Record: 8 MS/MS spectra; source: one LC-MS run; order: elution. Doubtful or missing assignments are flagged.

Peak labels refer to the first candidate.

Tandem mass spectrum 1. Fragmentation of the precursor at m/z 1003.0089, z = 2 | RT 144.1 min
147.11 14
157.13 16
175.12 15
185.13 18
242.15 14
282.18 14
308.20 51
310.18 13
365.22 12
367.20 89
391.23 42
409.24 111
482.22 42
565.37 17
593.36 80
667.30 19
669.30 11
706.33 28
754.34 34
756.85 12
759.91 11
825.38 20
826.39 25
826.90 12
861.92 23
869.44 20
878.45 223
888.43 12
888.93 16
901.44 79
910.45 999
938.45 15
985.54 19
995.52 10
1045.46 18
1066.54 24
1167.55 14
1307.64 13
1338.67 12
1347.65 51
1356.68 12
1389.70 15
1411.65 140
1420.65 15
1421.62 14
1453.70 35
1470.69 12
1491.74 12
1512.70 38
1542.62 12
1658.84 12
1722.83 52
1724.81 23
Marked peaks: 147.11 is y1, 157.13 is a2, 185.13 is b2, 242.15 is int. GAL, 282.18 is b3, 308.20 is int. LPP, 310.18 is y2, 367.20 is y3, 409.24 is int. PPLT, 482.22 is y4, 565.37 is a6, 593.36 is b6, 667.30 is y7, 706.33 is y15++, 754.34 is y8, 756.85 is y16++, 825.38 is y9, 861.92 is y18++, 878.45 is y19-CH4SO++, 901.44 is y19-H2O++, 910.45 is y19++, 938.45 is y10, 995.52 is b10, 1347.65 is y15-CH4SO, 1411.65 is y15, 1512.70 is y16, 1658.84 is y18-CH4SO, 1722.83 is y18
Suggested sequence: ALPPLTPM[Oxidation]TGALASGGAN[Deamidated]GYK isolated at M+1 [likely, 75%]

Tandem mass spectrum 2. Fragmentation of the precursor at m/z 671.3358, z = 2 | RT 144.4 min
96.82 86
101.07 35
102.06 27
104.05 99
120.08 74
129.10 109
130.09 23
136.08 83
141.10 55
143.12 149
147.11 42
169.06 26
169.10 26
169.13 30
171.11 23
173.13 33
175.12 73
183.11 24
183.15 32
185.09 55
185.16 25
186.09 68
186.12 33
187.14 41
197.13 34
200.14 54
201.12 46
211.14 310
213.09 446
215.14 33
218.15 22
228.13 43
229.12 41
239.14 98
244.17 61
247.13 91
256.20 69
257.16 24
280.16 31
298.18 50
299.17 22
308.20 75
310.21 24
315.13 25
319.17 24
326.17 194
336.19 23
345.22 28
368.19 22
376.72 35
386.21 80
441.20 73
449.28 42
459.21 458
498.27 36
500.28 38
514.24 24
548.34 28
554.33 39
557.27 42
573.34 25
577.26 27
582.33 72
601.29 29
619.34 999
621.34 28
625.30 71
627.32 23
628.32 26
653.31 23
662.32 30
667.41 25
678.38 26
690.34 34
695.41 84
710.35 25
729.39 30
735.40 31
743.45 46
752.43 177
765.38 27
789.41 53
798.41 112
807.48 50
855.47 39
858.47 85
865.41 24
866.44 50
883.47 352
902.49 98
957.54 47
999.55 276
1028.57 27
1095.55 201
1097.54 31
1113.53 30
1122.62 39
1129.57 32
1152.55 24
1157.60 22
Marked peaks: 102.06 is imm(E), 104.05 is imm(M), 229.12 is y2-H2O, 247.13 is y2, 257.16 is b2, 310.21 is int. PVL, 326.17 is int. EPV, 368.19 is b3-H2O, 376.72 is b7++, 386.21 is b3, 441.20 is y4-H2O, 459.21 is y4, 498.27 is int. PVLGM, 554.33 is a5, 582.33 is b5, 667.41 is a6, 678.38 is b6-NH3, 695.41 is b6, 735.40 is b7-NH3, 752.43 is b7, 855.47 is a8, 866.44 is b8-NH3, 883.47 is b8, 1095.55 is b10
Suggested sequence: K[Carbamidomethyl]AEPVLGMPDLD [unlikely, 35%] or KAE[Carbamidomethyl]PVLGMPDLD [unlikely, 30%] or [Carbamidomethyl]-KAEPVLGMPDLD [unlikely, 25%]
Positional isomers that this scan does not fully resolve.

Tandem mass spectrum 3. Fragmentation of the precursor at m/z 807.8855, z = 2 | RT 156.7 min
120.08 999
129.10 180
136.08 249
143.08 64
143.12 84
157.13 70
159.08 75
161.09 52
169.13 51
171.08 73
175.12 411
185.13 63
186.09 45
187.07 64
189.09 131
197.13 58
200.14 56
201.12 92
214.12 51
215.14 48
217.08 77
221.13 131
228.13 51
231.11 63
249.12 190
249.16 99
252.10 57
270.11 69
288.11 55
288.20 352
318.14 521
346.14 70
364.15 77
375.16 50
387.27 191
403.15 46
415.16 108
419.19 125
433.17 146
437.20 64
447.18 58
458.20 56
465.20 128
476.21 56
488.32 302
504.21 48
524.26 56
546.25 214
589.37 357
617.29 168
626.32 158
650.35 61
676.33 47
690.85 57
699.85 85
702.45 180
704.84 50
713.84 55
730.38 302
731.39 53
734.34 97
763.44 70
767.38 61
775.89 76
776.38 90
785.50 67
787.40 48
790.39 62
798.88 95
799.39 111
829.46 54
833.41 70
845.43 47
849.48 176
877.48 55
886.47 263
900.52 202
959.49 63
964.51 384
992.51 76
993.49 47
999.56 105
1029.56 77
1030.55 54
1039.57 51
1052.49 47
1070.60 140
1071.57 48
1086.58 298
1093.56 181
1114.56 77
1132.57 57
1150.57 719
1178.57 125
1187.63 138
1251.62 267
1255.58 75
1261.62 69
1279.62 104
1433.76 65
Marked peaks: 120.08 is imm(F), 159.08 is int. TG, 175.12 is y1, 187.07 is int. GE, 189.09 is a2, 197.13 is int. LT-H2O, 201.12 is int. TV, 215.14 is int. LT, 217.08 is b2, 221.13 is int. FT-CO, 231.11 is int. FT-H2O, 249.12 is int. FT, 288.20 is y2, 346.14 is b3-H2O, 364.15 is b3, 387.27 is y3, 403.15 is int. TGED, 437.20 is a4, 447.18 is b4-H2O, 465.20 is b4, 488.32 is y4, 504.21 is b5-H2O, 589.37 is y5, 626.32 is y11++, 690.85 is y12-H2O++, 699.85 is y12++, 702.45 is y6, 775.89 is parent-CH4SO++, 776.38 is parent-CH4SO++ isotope, 798.88 is parent-H2O++, 799.39 is parent-H2O++ isotope, 849.48 is y7, 900.52 is y8-CH4SO, 964.51 is y8, 1029.56 is y9-CH4SO, 1086.58 is y10-CH4SO, 1093.56 is y9, 1132.57 is y10-H2O, 1150.57 is y10, 1187.63 is y11-CH4SO, 1251.62 is y11
Suggested sequence: TS[Formyl]FTGEDM[Oxidation]LTTVLR [possible, 40%] or T[Formyl]SFTGEDM[Oxidation]LTTVLR [unlikely, 25%] or [Formyl]-TSFTGEDM[Oxidation]LTTVLR [unlikely, 10%] or TSFT[Formyl]GEDM[Oxidation]LTTVLR [unlikely, 5%]
Positional isomers that this scan does not fully resolve.

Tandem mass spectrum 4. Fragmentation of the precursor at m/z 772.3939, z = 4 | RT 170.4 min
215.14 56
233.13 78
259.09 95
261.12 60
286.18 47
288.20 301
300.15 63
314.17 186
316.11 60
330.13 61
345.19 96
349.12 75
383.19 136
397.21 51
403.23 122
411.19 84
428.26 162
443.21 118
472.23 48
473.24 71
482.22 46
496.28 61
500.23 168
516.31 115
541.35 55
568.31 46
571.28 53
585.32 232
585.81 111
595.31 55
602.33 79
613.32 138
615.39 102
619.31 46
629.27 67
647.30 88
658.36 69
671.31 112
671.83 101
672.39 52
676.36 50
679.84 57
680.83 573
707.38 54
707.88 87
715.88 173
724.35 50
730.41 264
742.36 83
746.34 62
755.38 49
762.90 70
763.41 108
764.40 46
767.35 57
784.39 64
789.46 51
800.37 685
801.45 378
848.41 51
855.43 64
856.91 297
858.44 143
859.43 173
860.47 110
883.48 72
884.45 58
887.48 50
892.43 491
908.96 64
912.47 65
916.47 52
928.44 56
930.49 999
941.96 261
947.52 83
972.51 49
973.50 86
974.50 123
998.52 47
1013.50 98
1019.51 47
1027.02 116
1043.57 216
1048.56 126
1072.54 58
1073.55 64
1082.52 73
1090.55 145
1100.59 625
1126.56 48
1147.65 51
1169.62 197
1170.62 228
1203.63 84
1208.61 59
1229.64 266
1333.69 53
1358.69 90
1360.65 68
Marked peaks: no ion series assigned
Suggested sequence: unidentified

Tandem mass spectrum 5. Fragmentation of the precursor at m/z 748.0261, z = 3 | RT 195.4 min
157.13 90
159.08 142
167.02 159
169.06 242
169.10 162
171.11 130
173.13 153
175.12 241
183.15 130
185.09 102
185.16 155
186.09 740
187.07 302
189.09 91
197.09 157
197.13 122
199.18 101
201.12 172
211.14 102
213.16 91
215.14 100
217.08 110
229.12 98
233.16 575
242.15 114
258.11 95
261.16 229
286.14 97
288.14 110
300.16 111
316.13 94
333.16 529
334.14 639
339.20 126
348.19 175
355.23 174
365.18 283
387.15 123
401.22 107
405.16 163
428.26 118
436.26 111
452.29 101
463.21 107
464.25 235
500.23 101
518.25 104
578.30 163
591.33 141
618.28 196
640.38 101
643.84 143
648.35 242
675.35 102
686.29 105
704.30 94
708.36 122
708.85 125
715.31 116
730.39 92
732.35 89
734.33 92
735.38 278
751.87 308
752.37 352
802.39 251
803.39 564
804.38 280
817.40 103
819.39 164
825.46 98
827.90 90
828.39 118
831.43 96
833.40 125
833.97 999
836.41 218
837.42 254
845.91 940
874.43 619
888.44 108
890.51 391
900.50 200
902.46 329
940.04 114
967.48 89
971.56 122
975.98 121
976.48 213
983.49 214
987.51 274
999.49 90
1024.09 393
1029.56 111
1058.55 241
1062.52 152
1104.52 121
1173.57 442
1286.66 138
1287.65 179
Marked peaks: 171.11 is b2, 175.12 is y1, 286.14 is b3, 591.33 is y5, 648.35 is y6, 735.38 is y7, 983.49 is y9
Suggested sequence: GLDANDDEEALLFTSGPTFAR isolated at M+3 [probable, 90%]

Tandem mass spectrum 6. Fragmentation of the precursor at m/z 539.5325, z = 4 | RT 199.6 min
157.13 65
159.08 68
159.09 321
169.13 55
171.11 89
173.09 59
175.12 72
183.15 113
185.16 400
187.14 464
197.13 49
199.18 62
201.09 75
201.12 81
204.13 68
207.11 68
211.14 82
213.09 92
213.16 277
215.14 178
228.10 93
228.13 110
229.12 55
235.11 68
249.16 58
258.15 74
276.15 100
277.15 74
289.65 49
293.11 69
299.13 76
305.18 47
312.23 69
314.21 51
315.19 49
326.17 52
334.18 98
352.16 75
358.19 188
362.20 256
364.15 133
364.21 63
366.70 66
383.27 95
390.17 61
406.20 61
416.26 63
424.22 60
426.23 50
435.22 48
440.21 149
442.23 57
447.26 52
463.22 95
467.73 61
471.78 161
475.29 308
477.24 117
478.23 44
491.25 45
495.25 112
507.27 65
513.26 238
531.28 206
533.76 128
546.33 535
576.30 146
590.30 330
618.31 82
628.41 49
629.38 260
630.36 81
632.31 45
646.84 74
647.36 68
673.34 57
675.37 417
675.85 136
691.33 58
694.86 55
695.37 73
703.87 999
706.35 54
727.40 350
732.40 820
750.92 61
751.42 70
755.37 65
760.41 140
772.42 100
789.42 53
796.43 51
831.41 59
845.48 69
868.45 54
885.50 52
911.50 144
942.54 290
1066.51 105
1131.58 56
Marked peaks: 173.09 is a2, 175.12 is y1, 201.09 is b2, 299.13 is int. NPS, 326.17 is int. DLP, 364.15 is b3, 364.21 is y6++, 416.26 is y3, 440.21 is int. PDIN, 477.24 is b4, 491.25 is int. YLVD, 531.28 is y4, 576.30 is b5, 630.36 is y5, 675.85 is y12++, 691.33 is b6, 727.40 is y6, 732.40 is y13++, 796.43 is y7-H2O, 911.50 is y8
Suggested sequence: AEYLVDLPDINPSPVDLQR isolated at M+1 [confident, 99%]

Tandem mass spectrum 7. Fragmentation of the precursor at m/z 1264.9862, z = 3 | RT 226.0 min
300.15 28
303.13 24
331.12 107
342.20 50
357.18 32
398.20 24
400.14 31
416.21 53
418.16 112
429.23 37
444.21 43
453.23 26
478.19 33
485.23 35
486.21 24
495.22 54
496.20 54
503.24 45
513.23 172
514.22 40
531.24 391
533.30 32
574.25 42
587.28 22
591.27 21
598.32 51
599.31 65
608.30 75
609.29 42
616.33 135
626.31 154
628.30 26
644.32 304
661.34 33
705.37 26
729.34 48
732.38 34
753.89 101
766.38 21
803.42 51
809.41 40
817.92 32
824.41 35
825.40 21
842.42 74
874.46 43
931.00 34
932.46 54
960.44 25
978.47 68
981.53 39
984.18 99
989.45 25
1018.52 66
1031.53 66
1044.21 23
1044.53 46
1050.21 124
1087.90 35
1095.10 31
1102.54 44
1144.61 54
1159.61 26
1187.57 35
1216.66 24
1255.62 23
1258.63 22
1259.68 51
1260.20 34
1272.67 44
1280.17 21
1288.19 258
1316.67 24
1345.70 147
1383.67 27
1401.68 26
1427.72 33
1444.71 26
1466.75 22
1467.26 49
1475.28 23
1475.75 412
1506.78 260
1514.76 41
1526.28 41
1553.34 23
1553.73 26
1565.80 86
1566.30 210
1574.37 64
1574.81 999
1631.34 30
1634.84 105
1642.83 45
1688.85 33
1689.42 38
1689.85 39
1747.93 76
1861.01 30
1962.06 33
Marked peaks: 300.15 is int. VEA, 303.13 is int. SSQ, 331.12 is int. SQD, 342.20 is int. IVE, 357.18 is int. QDI, 398.20 is b4-H2O, 416.21 is b4, 418.16 is int. SSQD, 444.21 is int. SQDI, 503.24 is a5, 513.23 is b5-H2O, 531.24 is b5, 574.25 is int. PTPYN[Deamidated], 616.33 is a6, 626.31 is b6-H2O, 644.32 is b6, 661.34 is y5, 705.37 is y12++, 732.38 is y6, 753.89 is y13++, 803.42 is y7, 809.41 is y14-NH3++, 817.92 is y14++, 824.41 is b8-H2O, 825.40 is b8-NH3, 842.42 is b8, 874.46 is y15++, 931.00 is y16++, 932.46 is y8, 981.53 is y17++, 1031.53 is y9, 1095.10 is y19++, 1102.54 is b10, 1144.61 is y10, 1159.61 is y20++, 1258.63 is parent-H2O+++, 1259.68 is y22++, 1272.67 is y11, 1288.19 is y23++, 1345.70 is y24++, 1466.75 is y26-H2O++, 1467.26 is y26-NH3++, 1475.75 is y26++, 1506.78 is y13, 1526.28 is y27++, 1565.80 is y28-H2O++, 1566.30 is b29++, 1574.81 is y28++, 1631.34 is y29++, 1634.84 is y14, 1688.85 is y30++, 1747.93 is y15, 1861.01 is y16, 1962.06 is y17
Suggested sequence: LSSQDIPTPYN[Deamidated]GSLENLTIIQPHQIVEAAQQMVR isolated at M+1 [probable, 90%]

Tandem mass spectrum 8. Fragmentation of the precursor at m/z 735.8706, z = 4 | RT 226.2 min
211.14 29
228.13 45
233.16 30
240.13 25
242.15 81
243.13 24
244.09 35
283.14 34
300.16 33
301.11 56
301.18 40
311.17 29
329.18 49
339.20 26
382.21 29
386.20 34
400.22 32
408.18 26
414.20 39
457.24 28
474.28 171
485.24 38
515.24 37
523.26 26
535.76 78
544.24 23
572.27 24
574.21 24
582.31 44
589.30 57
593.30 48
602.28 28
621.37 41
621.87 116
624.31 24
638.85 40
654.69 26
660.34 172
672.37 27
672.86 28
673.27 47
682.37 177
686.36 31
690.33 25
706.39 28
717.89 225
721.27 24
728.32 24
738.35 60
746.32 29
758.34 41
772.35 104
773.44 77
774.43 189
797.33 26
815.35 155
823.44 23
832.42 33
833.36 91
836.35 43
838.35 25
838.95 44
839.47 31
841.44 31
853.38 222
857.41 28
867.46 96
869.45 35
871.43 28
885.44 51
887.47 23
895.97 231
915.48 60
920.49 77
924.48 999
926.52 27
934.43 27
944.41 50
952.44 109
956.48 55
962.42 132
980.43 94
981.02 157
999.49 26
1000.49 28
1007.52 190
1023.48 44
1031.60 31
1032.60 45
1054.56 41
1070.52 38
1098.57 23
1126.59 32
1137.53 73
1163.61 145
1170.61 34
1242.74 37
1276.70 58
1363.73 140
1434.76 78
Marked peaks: 228.13 is int. IGG, 242.15 is b3, 244.09 is int. GGE, 300.16 is int. GEL, 301.11 is int. GGGE, 301.18 is a4, 311.17 is b4-H2O, 329.18 is b4, 382.21 is b5-H2O, 400.22 is b5, 474.28 is y4, 515.24 is b6, 572.27 is y5-NH3, 582.31 is y10++, 589.30 is y5, 602.28 is b7, 638.85 is y11++, 660.34 is y6, 682.37 is y12++, 717.89 is y13++, 728.32 is b9-H2O, 746.32 is b9, 774.43 is y14++, 815.35 is b10-H2O, 833.36 is b10, 838.95 is y15++, 867.46 is y16++, 871.43 is y26+++, 895.97 is y17++, 915.48 is y18-H2O++, 920.49 is y8, 924.48 is y18++, 962.42 is b11-H2O, 980.43 is b11, 981.02 is y19++, 1007.52 is y9, 1054.56 is y20++, 1126.59 is y22++, 1163.61 is y10, 1276.70 is y11, 1363.73 is y12, 1434.76 is y13
Suggested sequence: AAVSADSSGSFIGGGELASLK[Formyl]SFIADGNKR [probable, 90%]

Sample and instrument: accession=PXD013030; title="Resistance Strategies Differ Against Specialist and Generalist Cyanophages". Sample details: organism: Synechococcus; treatment: cyanophage infection. The protease here was trypsin. MS instrument: Q Exactive | fragmentation: HCD.